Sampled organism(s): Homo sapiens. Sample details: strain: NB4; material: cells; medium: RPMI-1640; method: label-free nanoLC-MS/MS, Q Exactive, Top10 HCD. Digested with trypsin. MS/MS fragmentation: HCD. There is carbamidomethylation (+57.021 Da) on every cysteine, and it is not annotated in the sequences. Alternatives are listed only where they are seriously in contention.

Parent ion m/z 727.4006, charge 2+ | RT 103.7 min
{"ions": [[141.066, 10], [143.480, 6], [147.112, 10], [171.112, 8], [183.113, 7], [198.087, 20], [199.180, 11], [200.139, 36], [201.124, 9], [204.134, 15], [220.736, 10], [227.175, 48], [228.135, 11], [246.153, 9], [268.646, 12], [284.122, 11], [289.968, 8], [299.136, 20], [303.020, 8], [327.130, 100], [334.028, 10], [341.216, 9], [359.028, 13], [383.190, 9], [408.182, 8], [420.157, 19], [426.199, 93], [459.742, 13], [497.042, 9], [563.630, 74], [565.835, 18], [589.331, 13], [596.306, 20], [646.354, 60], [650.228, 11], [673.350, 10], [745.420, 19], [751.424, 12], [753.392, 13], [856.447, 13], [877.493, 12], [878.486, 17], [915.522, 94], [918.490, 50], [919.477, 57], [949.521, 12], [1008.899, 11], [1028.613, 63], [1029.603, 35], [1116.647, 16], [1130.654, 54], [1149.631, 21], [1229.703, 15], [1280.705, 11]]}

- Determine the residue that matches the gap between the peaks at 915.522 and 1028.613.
  Subtraction gives 113.091, which matches the residue mass of leucine or isoleucine (L/I) (113.084).

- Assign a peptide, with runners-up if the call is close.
  (carb)-PGEVLGLVGTNGIGK [90%]

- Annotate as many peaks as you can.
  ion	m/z
b(1)	141.066
y(1)	147.112
LG internal	171.112
b(2)	198.087
y(2)	204.134
GIG internal	228.135
a(3)	299.136
b(3)	327.130
b(4)-H2O	408.182
b(4)	426.199
y(6)	589.331
b(6)	596.306
y(7)	646.354
y(8)	745.420
y(10)	915.522
y(11)	1028.613

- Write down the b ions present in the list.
  b1, b2, b3, b4 and b6.

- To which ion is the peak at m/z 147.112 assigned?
  The peak at m/z 147.112 is the ion y(1), which here means the last residue (K), charge 1+.